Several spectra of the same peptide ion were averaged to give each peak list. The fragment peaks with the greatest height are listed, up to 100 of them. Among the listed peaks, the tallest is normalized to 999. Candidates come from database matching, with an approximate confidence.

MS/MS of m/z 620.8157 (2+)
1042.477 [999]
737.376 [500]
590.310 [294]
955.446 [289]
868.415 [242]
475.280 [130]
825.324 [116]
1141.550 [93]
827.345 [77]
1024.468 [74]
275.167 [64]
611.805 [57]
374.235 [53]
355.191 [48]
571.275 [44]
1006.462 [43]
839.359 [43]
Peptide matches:
- VVSSMFN(+0.98)TVAGK (99%)
Modified residues: deamidation on N7
Formula: C54H89N13O18S
Share of listed intensity explained: 91%
Order taken from the database: A10-K12
Peak labels:
275.167	y3
355.191	b4-H2O
374.235	y4
475.280	y5
571.275	y11++
590.310	y6
611.805	precursor-H2O++
737.376	y7
868.415	y8
955.446	y9
1024.468	y10-H2O
1042.477	y10
1141.550	y11

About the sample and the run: Sample species: Zea mays. Fragmentation mode: CID.